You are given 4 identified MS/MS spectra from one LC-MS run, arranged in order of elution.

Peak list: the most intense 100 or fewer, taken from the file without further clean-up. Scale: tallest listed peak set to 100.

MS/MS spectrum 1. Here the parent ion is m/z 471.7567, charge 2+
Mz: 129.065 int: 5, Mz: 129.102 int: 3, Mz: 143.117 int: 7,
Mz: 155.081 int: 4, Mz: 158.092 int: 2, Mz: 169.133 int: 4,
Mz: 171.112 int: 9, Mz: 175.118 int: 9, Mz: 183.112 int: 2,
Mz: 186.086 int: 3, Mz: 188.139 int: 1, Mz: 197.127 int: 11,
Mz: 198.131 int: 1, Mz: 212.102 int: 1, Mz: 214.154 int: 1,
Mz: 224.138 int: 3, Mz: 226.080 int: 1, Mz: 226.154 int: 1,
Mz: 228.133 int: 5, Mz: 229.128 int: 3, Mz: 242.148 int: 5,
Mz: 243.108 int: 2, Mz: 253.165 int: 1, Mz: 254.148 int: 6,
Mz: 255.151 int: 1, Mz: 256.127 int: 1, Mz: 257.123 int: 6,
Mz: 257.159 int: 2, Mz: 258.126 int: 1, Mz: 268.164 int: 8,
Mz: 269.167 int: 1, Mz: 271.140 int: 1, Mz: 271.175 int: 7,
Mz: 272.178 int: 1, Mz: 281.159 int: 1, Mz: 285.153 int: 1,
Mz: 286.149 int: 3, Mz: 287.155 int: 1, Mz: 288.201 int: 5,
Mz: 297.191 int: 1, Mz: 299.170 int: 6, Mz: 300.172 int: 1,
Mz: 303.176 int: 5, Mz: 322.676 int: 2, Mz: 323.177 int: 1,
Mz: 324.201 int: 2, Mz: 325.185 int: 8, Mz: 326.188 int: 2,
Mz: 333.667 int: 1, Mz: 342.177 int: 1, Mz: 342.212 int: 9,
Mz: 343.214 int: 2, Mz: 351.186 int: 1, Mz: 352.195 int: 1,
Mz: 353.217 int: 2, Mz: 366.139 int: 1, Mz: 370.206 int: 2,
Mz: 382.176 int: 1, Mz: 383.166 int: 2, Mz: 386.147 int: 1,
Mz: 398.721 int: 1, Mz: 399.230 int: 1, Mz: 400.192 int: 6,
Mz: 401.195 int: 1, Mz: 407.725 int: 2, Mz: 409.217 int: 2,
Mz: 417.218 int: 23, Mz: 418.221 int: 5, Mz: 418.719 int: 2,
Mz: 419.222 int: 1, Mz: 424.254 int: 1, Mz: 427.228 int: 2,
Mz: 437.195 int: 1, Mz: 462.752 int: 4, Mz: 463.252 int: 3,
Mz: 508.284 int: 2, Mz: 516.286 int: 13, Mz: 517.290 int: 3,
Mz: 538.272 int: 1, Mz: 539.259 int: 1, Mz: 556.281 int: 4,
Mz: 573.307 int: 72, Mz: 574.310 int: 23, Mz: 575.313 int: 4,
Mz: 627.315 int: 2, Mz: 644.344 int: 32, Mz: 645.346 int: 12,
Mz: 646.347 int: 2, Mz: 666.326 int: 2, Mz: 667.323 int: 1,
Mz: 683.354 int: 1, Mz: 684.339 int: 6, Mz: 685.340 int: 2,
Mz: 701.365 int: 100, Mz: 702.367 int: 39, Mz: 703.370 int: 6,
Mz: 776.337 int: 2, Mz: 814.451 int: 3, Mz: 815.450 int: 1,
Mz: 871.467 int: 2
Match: AGLGAGVNQR [secure, 99%]
Share of listed intensity explained: 83%
Labelled peaks: 129.065 b2; 143.117 int. GL-CO; 158.092 y1-NH3; 171.112 int. GL; 175.118 y1; 186.086 int. GAG; 214.154 a3; 224.138 b3-H2O; 228.133 int. GLG; 242.148 b3; 243.108 int. NQ; 271.140 int. GVN; 271.175 a4; 272.178 a4 iso1; 281.159 b4-H2O; 285.153 int. GAGV; 286.149 y2-NH3; 287.155 y2-NH3 iso1; 299.170 b4; 300.172 b4 iso1; 303.176 y2; 322.676 y6++; 323.177 y6++ iso1; 342.177 int. VNQ; 342.212 a5; 343.214 a5 iso1; 351.186 y7++; 352.195 b5-H2O; 370.206 b5; 399.230 a6; 400.192 y3-NH3; 401.195 y3-NH3 iso1; 407.725 y8++; 409.217 b6-H2O; 417.218 y3; 418.221 y3 iso1; 419.222 y3 iso2; 427.228 b6; 462.752 prec-H2O++; 463.252 prec-H2O++ iso1; 508.284 b7-H2O; 516.286 y4; 517.290 y4 iso1; 556.281 y5-NH3; 573.307 y5; 574.310 y5 iso1; 575.313 y5 iso2; 627.315 y6-NH3; 644.344 y6; 645.346 y6 iso1; 646.347 y6 iso2; 684.339 y7-NH3; 685.340 y7-NH3 iso1; 701.365 y7; 702.367 y7 iso1; 703.370 y7 iso2; 814.451 y8; 815.450 y8 iso1; 871.467 y9

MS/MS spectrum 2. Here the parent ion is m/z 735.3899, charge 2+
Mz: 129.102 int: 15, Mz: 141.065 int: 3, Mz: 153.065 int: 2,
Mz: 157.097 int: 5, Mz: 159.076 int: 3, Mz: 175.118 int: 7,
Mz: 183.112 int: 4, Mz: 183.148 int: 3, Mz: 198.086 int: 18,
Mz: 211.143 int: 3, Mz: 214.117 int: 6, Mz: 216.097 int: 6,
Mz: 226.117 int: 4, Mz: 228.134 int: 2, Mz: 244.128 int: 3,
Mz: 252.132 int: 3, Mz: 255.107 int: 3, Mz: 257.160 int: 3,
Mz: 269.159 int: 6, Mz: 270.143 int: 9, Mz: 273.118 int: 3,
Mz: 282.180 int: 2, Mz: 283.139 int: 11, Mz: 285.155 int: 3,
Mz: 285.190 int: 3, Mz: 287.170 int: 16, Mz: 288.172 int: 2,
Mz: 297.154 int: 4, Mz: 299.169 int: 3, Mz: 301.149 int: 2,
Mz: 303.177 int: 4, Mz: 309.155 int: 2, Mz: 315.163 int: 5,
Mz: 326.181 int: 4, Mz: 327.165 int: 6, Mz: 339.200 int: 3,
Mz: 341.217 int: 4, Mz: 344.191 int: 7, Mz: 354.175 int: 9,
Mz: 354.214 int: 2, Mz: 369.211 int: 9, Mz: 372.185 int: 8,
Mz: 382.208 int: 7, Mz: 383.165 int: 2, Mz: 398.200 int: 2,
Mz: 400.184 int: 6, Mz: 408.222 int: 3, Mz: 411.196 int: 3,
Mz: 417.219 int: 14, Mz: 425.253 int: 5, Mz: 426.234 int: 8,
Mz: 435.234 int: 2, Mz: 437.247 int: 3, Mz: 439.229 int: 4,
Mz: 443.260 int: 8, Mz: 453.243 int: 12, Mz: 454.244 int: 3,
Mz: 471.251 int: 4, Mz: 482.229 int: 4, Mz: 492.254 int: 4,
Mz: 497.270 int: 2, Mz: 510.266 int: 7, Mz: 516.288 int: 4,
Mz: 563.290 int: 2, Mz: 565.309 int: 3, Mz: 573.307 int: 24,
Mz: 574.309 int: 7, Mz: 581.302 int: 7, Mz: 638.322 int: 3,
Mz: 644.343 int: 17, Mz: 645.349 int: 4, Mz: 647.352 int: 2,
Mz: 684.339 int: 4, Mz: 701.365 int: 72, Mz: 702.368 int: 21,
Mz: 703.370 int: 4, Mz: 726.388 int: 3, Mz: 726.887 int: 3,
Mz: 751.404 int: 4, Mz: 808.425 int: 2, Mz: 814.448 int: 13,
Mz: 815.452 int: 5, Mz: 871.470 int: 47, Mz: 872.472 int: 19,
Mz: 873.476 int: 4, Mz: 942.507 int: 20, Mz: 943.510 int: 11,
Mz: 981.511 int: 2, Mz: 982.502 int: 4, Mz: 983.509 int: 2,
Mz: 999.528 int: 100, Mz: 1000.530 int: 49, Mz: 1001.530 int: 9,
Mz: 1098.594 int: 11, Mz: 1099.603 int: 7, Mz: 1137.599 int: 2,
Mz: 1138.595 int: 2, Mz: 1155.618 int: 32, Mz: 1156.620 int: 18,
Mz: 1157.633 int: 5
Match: ASGVGVGAGLGAGVNQR [secure, 99%]
Share of listed intensity explained: 82%
Labelled peaks: 129.102 int. GV-CO; 141.065 b2-H2O; 157.097 int. GV; 159.076 b2; 175.118 y1; 198.086 b3-H2O; 214.117 int. VN; 216.097 b3; 226.117 int. SGV-H2O; 228.134 int. VGA; 244.128 int. SGV; 285.155 int. GVGA; 287.170 a4; 288.172 a4 iso1; 297.154 b4-H2O; 299.169 int. GAGL; 301.149 int. SGVG; 303.177 y2; 315.163 b4; 344.191 a5; 354.175 b5-H2O; 372.185 b5; 417.219 y3; 443.260 a6; 453.243 b6-H2O; 454.244 b6-H2O iso1; 471.251 b6; 510.266 b7-H2O; 516.288 y4; 573.307 y5; 574.309 y5 iso1; 581.302 b8-H2O; 638.322 b9-H2O; 644.343 y6; 645.349 y6 iso1; 684.339 y7-NH3; 701.365 y7; 702.368 y7 iso1; 703.370 y7 iso2; 726.388 prec-H2O++; 726.887 prec-H2O++ iso1; 751.404 b10-H2O; 808.425 b11-H2O; 814.448 y8; 815.452 y8 iso1; 871.470 y9; 872.472 y9 iso1; 873.476 y9 iso2; 942.507 y10; 943.510 y10 iso1; 982.502 y11-NH3; 983.509 y11-NH3 iso1; 999.528 y11; 1000.530 y11 iso1; 1001.530 y11 iso2; 1098.594 y12; 1099.603 y12 iso1; 1138.595 y13-NH3; 1155.618 y13; 1156.620 y13 iso1; 1157.633 y13 iso2

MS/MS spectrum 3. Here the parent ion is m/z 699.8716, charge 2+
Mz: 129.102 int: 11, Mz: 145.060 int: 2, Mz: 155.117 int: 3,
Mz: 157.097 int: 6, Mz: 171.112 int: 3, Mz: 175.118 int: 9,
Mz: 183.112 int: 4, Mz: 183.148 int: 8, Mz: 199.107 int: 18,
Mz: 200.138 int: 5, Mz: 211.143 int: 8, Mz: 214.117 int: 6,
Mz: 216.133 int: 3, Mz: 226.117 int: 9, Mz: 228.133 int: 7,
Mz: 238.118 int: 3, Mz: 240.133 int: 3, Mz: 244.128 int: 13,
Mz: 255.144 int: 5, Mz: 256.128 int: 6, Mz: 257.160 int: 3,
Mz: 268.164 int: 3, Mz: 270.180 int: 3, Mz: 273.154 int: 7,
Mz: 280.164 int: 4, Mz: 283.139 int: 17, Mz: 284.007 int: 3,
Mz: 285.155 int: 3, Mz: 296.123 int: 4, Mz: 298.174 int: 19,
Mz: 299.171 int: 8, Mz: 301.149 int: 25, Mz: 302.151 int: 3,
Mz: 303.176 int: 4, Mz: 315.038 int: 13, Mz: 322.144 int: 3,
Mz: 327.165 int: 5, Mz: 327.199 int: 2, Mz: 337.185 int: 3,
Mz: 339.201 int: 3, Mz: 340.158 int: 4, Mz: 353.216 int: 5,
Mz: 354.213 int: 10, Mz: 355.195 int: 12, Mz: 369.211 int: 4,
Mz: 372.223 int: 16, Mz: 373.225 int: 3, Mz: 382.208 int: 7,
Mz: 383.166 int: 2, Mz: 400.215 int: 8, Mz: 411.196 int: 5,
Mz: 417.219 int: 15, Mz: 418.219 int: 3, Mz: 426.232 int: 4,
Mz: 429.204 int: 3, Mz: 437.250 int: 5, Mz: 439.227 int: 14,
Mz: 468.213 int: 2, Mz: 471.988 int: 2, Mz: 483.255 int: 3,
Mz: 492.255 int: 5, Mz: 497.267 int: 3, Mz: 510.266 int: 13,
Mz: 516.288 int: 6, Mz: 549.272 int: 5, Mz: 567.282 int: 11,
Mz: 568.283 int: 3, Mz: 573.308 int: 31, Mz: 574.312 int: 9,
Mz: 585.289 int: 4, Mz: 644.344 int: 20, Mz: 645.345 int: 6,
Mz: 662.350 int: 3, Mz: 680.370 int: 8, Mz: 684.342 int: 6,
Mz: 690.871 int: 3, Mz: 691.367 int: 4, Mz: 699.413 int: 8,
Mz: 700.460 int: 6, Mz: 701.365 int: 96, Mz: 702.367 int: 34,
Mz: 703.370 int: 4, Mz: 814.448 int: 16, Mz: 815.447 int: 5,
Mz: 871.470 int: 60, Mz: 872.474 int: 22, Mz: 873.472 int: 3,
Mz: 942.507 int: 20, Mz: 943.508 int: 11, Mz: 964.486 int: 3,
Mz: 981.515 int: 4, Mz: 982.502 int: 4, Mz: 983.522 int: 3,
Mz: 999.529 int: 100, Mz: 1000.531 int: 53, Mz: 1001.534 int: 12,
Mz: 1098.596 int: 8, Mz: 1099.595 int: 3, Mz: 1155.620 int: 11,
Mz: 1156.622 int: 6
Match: SGVGVGAGLGAGVNQR [secure, 99%]
Share of listed intensity explained: 64%
Labelled peaks: 129.102 int. GV-CO; 145.060 b2; 157.097 int. GV; 171.112 int. GL; 175.118 y1; 214.117 int. VN; 216.133 a3; 226.117 b3-H2O; 228.133 int. VGA; 244.128 b3; 273.154 a4; 283.139 b4-H2O; 285.155 int. GVGA; 299.171 int. GAGL; 301.149 b4; 302.151 b4 iso1; 303.176 y2; 372.223 a5; 373.225 a5 iso1; 382.208 b5-H2O; 400.215 b5; 417.219 y3; 418.219 y3 iso1; 439.227 b6-H2O; 510.266 b7-H2O; 516.288 y4; 567.282 b8-H2O; 568.283 b8-H2O iso1; 573.308 y5; 574.312 y5 iso1; 644.344 y6; 645.345 y6 iso1; 680.370 b9-H2O; 684.342 y7-NH3; 690.871 prec-H2O++; 691.367 prec-H2O++ iso1; 814.448 y8; 815.447 y8 iso1; 871.470 y9; 872.474 y9 iso1; 873.472 y9 iso2; 942.507 y10; 943.508 y10 iso1; 982.502 y11-NH3; 999.529 y11; 1000.531 y11 iso1; 1001.534 y11 iso2; 1098.596 y12; 1099.595 y12 iso1; 1155.620 y13; 1156.622 y13 iso1

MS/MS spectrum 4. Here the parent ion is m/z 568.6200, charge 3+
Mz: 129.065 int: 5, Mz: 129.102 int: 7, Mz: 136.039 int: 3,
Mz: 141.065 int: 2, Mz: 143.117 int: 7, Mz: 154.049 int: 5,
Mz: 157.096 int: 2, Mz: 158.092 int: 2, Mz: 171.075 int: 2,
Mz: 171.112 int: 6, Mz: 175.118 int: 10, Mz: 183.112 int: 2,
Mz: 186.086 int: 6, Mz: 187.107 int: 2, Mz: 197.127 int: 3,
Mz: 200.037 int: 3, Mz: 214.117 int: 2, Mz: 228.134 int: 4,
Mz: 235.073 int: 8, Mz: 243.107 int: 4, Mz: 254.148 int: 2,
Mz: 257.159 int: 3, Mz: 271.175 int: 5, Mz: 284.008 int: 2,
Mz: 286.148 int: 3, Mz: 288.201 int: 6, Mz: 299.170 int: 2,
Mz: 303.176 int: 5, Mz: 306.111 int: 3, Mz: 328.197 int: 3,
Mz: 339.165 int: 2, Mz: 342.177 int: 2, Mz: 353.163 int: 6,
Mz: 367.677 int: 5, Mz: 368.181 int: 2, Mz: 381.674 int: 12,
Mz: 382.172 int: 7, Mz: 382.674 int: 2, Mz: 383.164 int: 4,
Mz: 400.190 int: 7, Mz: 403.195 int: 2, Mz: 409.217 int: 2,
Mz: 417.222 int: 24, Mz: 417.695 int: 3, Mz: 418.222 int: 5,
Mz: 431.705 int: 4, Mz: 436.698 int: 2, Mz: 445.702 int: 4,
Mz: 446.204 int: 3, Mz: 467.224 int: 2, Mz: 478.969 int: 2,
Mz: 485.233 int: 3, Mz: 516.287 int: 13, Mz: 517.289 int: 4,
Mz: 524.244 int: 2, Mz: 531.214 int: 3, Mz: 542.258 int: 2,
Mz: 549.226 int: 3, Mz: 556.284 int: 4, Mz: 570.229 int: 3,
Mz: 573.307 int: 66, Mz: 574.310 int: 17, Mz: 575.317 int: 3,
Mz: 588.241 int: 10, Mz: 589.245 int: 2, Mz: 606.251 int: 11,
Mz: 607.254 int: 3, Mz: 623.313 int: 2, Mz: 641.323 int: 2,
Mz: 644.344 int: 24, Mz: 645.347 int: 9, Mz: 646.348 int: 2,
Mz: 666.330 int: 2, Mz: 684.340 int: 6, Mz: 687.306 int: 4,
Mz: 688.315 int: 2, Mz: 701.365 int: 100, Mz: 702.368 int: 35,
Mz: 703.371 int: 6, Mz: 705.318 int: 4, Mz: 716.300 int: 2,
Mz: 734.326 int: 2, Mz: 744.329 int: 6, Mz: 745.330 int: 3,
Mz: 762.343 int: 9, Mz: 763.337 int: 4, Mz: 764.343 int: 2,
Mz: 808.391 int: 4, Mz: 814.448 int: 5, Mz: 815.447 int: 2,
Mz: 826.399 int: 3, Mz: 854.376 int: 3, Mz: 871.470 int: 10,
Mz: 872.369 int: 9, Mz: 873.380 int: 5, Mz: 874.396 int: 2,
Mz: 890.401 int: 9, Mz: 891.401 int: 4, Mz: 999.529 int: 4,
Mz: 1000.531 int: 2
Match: SM[Oxidation]ASGVGVGAGLGAGVNQR [secure, 99%]
Share of listed intensity explained: 78%
Labelled peaks: 129.065 int. GA; 129.102 int. GV-CO; 143.117 int. GL-CO; 157.096 int. GV; 158.092 y1-NH3; 171.075 b2-CH4SO; 171.112 int. GL; 175.118 y1; 186.086 int. GAG; 214.117 int. VN; 228.134 int. VGA; 235.073 b2; 243.107 int. NQ; 286.148 y2-NH3; 299.170 int. GAGL; 303.176 y2; 306.111 b3; 342.177 int. VNQ; 400.190 y3-NH3; 417.222 y3; 418.222 y3 iso1; 485.233 b6-CH4SO; 516.287 y4; 517.289 y4 iso1; 531.214 b6-H2O; 542.258 b7-CH4SO; 549.226 b6; 556.284 y5-NH3; 573.307 y5; 574.310 y5 iso1; 575.317 y5 iso2; 588.241 b7-H2O; 589.245 b7-H2O iso1; 606.251 b7; 607.254 b7 iso1; 641.323 b8-CH4SO; 644.344 y6; 645.347 y6 iso1; 646.348 y6 iso2; 684.340 y7-NH3; 687.306 b8-H2O; 688.315 b8-H2O iso1; 701.365 y7; 702.368 y7 iso1; 703.371 y7 iso2; 705.318 b8; 744.329 b9-H2O; 745.330 b9-H2O iso1; 762.343 b9; 814.448 y8; 815.447 y8 iso1; 826.399 b11-CH4SO; 871.470 y9; 890.401 b11; 891.401 b11 iso1; 999.529 y11; 1000.531 y11 iso1

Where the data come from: The material is from Homo sapiens. Fragmentation mode: HCD.